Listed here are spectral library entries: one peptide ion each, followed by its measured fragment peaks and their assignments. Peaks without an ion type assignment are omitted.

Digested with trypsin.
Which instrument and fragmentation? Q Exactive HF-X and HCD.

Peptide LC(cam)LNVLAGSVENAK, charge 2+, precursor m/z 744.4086
1) [129.105] 14 (y1-H2O+)
2) [147.115] 14 (y1+)
3) [157.136] 10 (internal LA-CO)
4) [185.131] 6 (internal LA)
5) [200.143] 8 (y2-H2O+)
6) [201.126] 15 (y2-NH3+)
7) [214.122] 7 (internal NV)
8) [216.101] 10 (internal AGS)
9) [218.153] 10 (y2+)
10) [228.138] 21 (internal LN)
11) [246.131] 25 (a2+)
12) [274.126] 98 (b2+)
13) [327.208] 17 (internal LNV)
14) [332.198] 17 (y3+)
15) [387.212] 19 (b3+)
16) [388.170] 21 (internal C(cam)LN)
17) [414.203] 14 (internal VENA)
18) [461.240] 22 (y4+)
19) [484.229] 8 (b4-NH3+)
20) [487.242] 19 (internal C(cam)LNV)
21) [501.256] 18 (b4+)
22) [560.314] 8 (y5+)
23) [572.333] 14 (a5+)
24) [583.297] 13 (b5-NH3+)
25) [600.325] 26 (b5+)
26) [647.344] 10 (y6+)
27) [704.368] 66 (y7+)
28) [775.406] 76 (y8+)
29) [888.492] 100 (y9+)
30) [987.562] 23 (y10+)
31) [1101.607] 35 (y11+)
32) [1214.692] 33 (y12+)
Estimated confidence: secure

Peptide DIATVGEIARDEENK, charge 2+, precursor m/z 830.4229
1) [129.104] 30 (y1-H2O+)
2) [130.089] 12 (y1-NH3+)
3) [147.115] 31 (y1+)
4) [173.095] 11 (internal AT)
5) [201.126] 79 (a2+)
6) [229.122] 85 (b2+)
7) [244.097] 12 (internal EN)
8) [244.133] 9 (y2-NH3+)
9) [261.159] 60 (y2+)
10) [300.160] 59 (b3+)
11) [383.198] 72 (b4-H2O+)
12) [390.205] 11 (y3+)
13) [401.209] 49 (b4+)
14) [482.268] 40 (b5-H2O+)
15) [519.250] 19 (y4+)
16) [630.324] 14 (y11++)
17) [680.849] 33 (y12++)
18) [716.369] 49 (y13++)
19) [772.911] 22 (y14++)
20) [790.383] 9 (y6+)
21) [821.424] 18 (parent-H2O++)
22) [821.917] 28 (parent-NH3++)
23) [861.415] 19 (y7+)
24) [974.501] 21 (y8+)
25) [1103.547] 13 (y9+)
26) [1141.594] 13 (b11+)
27) [1143.552] 21 (y10-NH3+)
28) [1160.570] 100 (y10+)
29) [1259.643] 31 (y11+)
30) [1270.644] 10 (b12+)
31) [1360.697] 21 (y12+)
32) [1399.684] 21 (b13+)
33) [1431.729] 11 (y13+)
34) [1513.725] 9 (b14+)
35) [1514.723] 12 (b14+ iso1)
Estimated confidence: secure

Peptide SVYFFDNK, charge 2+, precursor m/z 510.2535
1) [120.083] 54 (imm. F)
2) [129.104] 33 (y1-H2O+)
3) [130.089] 6 (y1-NH3+)
4) [136.078] 50 (imm. Y)
5) [147.115] 11 (y1+)
6) [159.115] 100 (a2+)
7) [187.111] 25 (b2+)
8) [244.133] 8 (y2-NH3+)
9) [261.160] 20 (y2+)
10) [376.188] 10 (y3+)
11) [523.258] 19 (y4+)
12) [670.330] 16 (y5+)
13) [833.393] 23 (y6+)
Estimated confidence: secure

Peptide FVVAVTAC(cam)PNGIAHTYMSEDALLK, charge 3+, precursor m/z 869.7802
1) [120.083] 46 (imm. F)
2) [129.104] 8 (y1-H2O+)
3) [130.088] 7 (y1-NH3+)
4) [133.045] 11 (imm. C(cam))
5) [143.120] 9 (internal VA-CO)
6) [147.115] 18 (y1+)
7) [171.115] 21 (internal VA)
8) [173.131] 27 (internal VT-CO)
9) [201.126] 23 (internal VT)
10) [219.152] 86 (a2+)
11) [247.148] 100 (b2+)
12) [254.154] 7 (internal AVT-H2O)
13) [260.201] 20 (y2+)
14) [270.185] 20 (internal VVA)
15) [272.164] 6 (internal AVT)
16) [346.217] 46 (b3+)
17) [373.286] 8 (y3+)
18) [389.261] 15 (a4+)
19) [417.256] 54 (b4+)
20) [444.324] 13 (y4+)
21) [516.324] 7 (b5+)
22) [775.434] 6 (y7+)
23) [880.450] 38 (y16++)
24) [951.962] 8 (b18-NH3++)
25) [960.466] 20 (b18++)
26) [995.988] 19 (y18++)
27) [1038.005] 7 (y19-NH3++)
28) [1046.511] 38 (y19++)
29) [1047.012] 55 (y19++ iso1)
30) [1096.052] 15 (y20++)
31) [1096.548] 24 (y20++ iso1)
32) [1170.584] 8 (y10+)
33) [1181.107] 10 (y22++)
34) [1181.599] 17 (y22++ iso1)
35) [1307.649] 12 (y11+)
36) [1378.685] 12 (y12+)
37) [1759.897] 7 (y16+)
Estimated confidence: secure

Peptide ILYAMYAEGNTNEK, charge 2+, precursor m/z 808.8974
1) [129.104] 7 (y1-H2O+)
2) [136.078] 38 (imm. Y)
3) [147.115] 13 (y1+)
4) [199.183] 100 (a2+)
5) [227.179] 89 (b2+)
6) [348.197] 24 (internal LYA)
7) [366.153] 21 (internal YAM)
8) [390.201] 7 (y3+)
9) [390.248] 34 (b3+)
10) [461.283] 20 (b4+)
11) [479.239] 17 (internal LYAM)
12) [491.252] 11 (y4+)
13) [592.322] 7 (b5+)
14) [662.320] 36 (y6+)
15) [791.366] 38 (y7+)
16) [862.402] 63 (y8+)
17) [1025.469] 68 (y9+)
18) [1156.509] 45 (y10+)
19) [1227.548] 36 (y11+)
Estimated confidence: secure

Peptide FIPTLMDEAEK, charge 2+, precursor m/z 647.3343
1) [102.057] 17 (imm. E)
2) [120.083] 78 (imm. F)
3) [129.104] 29 (y1-H2O+)
4) [130.088] 10 (y1-NH3+)
5) [147.115] 24 (y1+)
6) [233.169] 85 (a2+)
7) [261.164] 17 (b2+)
8) [476.244] 9 (y4+)
9) [517.255] 100 (y9++)
10) [591.268] 12 (y5+)
11) [722.313] 23 (y6+)
12) [835.397] 42 (y7+)
13) [936.449] 35 (y8+)
14) [1033.502] 67 (y9+)
Estimated confidence: secure